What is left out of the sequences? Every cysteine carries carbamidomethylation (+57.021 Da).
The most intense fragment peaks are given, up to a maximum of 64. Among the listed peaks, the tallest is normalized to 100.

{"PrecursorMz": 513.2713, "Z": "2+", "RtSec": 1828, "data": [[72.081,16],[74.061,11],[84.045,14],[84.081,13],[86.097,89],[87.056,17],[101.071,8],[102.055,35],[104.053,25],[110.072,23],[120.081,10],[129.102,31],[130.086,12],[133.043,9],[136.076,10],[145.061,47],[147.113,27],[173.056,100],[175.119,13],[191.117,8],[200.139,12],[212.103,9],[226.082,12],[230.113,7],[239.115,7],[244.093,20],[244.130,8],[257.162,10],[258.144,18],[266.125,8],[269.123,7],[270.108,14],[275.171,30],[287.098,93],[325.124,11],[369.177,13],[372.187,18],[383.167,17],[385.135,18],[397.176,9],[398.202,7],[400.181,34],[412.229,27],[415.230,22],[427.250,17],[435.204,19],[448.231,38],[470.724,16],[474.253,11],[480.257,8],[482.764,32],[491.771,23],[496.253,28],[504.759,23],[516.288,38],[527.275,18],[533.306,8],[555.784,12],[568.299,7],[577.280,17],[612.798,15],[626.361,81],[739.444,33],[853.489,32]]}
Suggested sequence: (+43.01)-ENLLTHQK
Estimated probability: 80%
Alternative assignments: (+43.01)-ENLITHQK - 15%
The I/L forms fit the peaks equally well.
Neutral mass: 1024.528 Da
Fragment assignments (best match):
| m/z | ion |
|---|---|
| 147.11 | y_1 +K |
| 275.17 | y_2 +Q |
| 412.23 | y_3 +H |
| 626.36 | y_5 +LT |
| 739.44 | y_6 +L |
| 853.49 | y_7 +N |
| 427.25 | y_7++ |
| 173.06 | b_1 +(+43.01)-E |
| 287.10 | b_2 +N |
| 400.18 | b_3 +L |
| 129.10 | y_1-H2O |
| 130.09 | y_1-NH3 |
| 257.16 | y_2-H2O |
| 258.14 | y_2-NH3 |
| 496.25 | y_4-NH3 |
| 145.06 | a_1 |
| 372.19 | a_3 |
| 504.76 | precursor-NH3++ |
| 239.12 | int. TH |
| 266.13 | int. HQ |
| 480.26 | int. LTHQ |
| 74.06 | Imm-T |
| 84.05 | Imm-E-H2O |
| 84.08 | Imm-K-NH3 |
| 86.10 | Imm-L/I |
| 87.06 | Imm-N |
| 101.07 | Imm-Q |
| 102.06 | Imm-E |
| 110.07 | Imm-H |

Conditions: This one is from Homo sapiens. Digestion enzyme: trypsin. Note that fragmentation was by HCD.